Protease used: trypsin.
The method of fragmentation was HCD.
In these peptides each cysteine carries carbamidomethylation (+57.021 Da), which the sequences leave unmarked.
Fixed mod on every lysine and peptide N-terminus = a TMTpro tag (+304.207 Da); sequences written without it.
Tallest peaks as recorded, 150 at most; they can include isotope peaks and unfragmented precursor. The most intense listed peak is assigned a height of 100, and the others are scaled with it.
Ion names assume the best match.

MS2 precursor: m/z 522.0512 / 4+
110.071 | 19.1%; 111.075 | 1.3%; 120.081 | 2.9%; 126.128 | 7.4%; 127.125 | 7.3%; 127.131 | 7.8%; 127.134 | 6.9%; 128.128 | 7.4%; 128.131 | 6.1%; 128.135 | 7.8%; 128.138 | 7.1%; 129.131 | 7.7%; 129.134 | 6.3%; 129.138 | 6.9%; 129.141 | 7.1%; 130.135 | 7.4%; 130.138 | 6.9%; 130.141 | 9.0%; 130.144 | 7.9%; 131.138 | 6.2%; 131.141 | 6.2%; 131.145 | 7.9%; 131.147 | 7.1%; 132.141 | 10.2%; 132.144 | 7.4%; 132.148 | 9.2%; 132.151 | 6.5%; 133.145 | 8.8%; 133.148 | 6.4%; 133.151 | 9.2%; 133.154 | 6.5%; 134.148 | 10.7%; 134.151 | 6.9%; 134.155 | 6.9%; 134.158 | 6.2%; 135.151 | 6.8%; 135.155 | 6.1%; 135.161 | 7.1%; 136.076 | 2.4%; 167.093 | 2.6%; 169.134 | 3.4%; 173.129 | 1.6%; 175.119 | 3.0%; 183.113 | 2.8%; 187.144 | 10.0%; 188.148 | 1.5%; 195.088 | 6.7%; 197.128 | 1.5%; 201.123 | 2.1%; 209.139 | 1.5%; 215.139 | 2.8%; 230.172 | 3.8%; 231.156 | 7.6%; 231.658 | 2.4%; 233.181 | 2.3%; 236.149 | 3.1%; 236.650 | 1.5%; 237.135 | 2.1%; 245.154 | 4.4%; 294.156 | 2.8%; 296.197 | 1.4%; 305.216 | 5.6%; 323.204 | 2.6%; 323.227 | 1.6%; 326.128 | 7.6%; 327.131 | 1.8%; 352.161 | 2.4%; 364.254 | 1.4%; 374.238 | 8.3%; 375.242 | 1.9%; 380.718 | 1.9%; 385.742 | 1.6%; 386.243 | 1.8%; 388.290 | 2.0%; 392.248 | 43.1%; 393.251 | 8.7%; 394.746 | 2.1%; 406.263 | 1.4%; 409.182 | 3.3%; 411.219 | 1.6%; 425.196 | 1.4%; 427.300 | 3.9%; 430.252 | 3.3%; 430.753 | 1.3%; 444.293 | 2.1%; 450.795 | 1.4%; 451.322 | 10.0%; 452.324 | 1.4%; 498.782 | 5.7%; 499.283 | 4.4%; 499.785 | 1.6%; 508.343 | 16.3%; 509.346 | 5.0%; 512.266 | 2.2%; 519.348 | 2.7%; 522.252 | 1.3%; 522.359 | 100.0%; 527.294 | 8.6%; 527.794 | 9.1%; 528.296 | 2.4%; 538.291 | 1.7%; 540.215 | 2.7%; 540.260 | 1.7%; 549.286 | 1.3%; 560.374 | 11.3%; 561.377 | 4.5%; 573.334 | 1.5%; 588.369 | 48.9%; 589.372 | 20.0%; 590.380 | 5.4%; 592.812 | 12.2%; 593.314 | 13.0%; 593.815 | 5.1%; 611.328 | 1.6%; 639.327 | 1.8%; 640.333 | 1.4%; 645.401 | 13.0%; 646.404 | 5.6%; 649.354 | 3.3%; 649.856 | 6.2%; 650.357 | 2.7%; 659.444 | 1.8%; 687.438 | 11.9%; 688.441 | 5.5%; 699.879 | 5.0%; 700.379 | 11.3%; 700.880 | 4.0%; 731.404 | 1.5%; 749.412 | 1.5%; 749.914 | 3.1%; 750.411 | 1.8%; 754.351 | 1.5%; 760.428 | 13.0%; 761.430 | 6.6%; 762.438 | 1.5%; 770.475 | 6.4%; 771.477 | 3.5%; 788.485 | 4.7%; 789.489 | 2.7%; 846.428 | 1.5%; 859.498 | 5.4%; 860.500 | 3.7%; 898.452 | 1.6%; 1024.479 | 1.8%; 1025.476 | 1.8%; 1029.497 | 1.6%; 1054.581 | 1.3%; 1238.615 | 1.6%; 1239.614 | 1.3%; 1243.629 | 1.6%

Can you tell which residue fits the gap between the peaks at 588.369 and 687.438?
A difference of 99.069 is observed; it matches valine (V), residue mass 99.068.

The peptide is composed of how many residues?
Peptide length = 14 residues.

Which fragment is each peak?
451.322 -> y(1) +K; 508.343 -> y(2) +G; 645.401 -> y(3) +H; 323.204 -> y(3)++; 760.428 -> y(4) +D; 380.718 -> y(4)++; 859.498 -> y(5) +V; 430.252 -> y(5)++; 498.782 -> y(6)++ +H; 527.294 -> y(7)++ +G; 592.812 -> y(8)++ +M; 649.354 -> y(9)++ +I; 699.879 -> y(10)++ +T; 749.412 -> y(11)++ +V; 392.248 -> b(1) +S; 588.369 -> b(3) +PV; 687.438 -> b(4) +V; 788.485 -> b(5) +T; 770.475 -> b(5)-H2O; 364.254 -> a(1); 560.374 -> a(3); 659.444 -> a(4); 167.093 -> internal-GH-CO; 169.134 -> internal-PV-CO; 173.129 -> internal-VT-CO; 183.113 -> internal-VT-H2O; 187.144 -> internal-TI-CO; 195.088 -> internal-GH; 197.128 -> internal-PV; 201.123 -> internal-VT; 209.139 -> internal-HV-CO; 215.139 -> internal-TI; 237.135 -> internal-HV; 294.156 -> internal-GHV; 296.197 -> internal-PVV; 326.128 -> internal-MGH; 352.161 -> internal-HVD; 409.182 -> internal-GHVD; 425.196 -> internal-MGHV; 110.071 -> imm(H); 305.216 -> whole tag; 126.128 -> tag reporter; 127.125 -> tag reporter; 127.131 -> tag reporter; 127.134 -> tag reporter; 128.128 -> tag reporter; 128.131 -> tag reporter; 128.135 -> tag reporter; 128.138 -> tag reporter; 129.131 -> tag reporter; 129.134 -> tag reporter; 129.138 -> tag reporter; 129.141 -> tag reporter; 130.135 -> tag reporter; 130.138 -> tag reporter; 130.141 -> tag reporter; 130.144 -> tag reporter; 131.138 -> tag reporter; 131.141 -> tag reporter; 131.145 -> tag reporter; 131.147 -> tag reporter; 132.141 -> tag reporter; 132.144 -> tag reporter; 132.148 -> tag reporter; 132.151 -> tag reporter; 133.145 -> tag reporter; 133.148 -> tag reporter; 133.151 -> tag reporter; 133.154 -> tag reporter; 134.148 -> tag reporter; 134.151 -> tag reporter; 134.155 -> tag reporter; 134.158 -> tag reporter; 135.151 -> tag reporter; 135.155 -> tag reporter; 135.161 -> tag reporter; 111.075 -> imm(H) isotope; 188.148 -> internal-TI-CO isotope; 327.131 -> internal-MGH isotope; 393.251 -> b(1) isotope; 430.753 -> y(5)++ isotope; 452.324 -> y(1) isotope; 499.283 -> y(6)++ isotope; 499.785 -> y(6)++ 2nd isotope; 509.346 -> y(2) isotope; 527.794 -> y(7)++ isotope; 528.296 -> y(7)++ 2nd isotope; 561.377 -> a(3) isotope; 589.372 -> b(3) isotope; 590.380 -> b(3) 2nd isotope; 593.314 -> y(8)++ isotope; 593.815 -> y(8)++ 2nd isotope; 646.404 -> y(3) isotope; 688.441 -> b(4) isotope; 761.430 -> y(4) isotope; 762.438 -> y(4) 2nd isotope; 771.477 -> b(5)-H2O isotope; 789.489 -> b(5) isotope; 860.500 -> y(5) isotope

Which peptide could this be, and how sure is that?
#1 SPVVTIMGHVDHGK, probability 0.99

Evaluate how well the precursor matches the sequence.
Theory gives m/z 522.0497; the error is then +2.8 ppm.

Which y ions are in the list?
y1, y2, y3, y4, y5, y6, y7, y8, y9, y10 and y11.

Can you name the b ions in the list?
b1, b3, b4 and b5.

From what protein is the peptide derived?
Translation initiation factor IF-2, mitochondrial (MTIF2, P46199), residues 180 to 193.